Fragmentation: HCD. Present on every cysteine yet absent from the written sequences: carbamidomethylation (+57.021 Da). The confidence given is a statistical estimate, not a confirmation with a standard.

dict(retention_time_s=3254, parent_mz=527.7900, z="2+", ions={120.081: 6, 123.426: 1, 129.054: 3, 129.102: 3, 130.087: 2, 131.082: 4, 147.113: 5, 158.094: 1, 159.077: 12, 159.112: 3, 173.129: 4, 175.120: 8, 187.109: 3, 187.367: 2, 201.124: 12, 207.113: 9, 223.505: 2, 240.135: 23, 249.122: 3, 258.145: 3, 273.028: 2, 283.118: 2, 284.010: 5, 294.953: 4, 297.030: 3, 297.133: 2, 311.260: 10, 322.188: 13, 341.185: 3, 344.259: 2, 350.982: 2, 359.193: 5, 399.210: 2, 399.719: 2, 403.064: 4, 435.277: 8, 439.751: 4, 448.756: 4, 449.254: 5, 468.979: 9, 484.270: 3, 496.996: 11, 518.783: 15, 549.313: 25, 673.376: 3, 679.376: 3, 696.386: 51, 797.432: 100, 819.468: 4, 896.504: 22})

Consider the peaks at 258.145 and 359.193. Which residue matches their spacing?
Difference 101.048, in line with threonine (T) (residue mass 101.048).

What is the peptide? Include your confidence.
  ASVTFNLFR	confident

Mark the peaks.
y1 +R = 175.120 | y2 +F = 322.188 | y3 +L = 435.277 | y4 +N = 549.313 | y5 +F = 696.386 | y6 +T = 797.432 | y7 +V = 896.504 | y7(2+) = 448.756 | b2 +AS = 159.077 | b3 +V = 258.145 | b4 +T = 359.193 | y1-17 = 158.094 | y7-18(2+) = 439.751 | b3-18 = 240.135 | b4-18 = 341.185 | a2 = 131.082 | precursor-18(2+) = 518.783 | int(SV-28) = 159.112 | int(VT-28) = 173.129 | int(SV) = 187.109 | int(VT) = 201.124 | int(TF) = 249.122 | imm(F) = 120.081 | y7(2+) iso1 = 449.254

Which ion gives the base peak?
The peak at m/z 797.432 is the ion y6, which here means the last 6 residues (TFNLFR), charge 1+.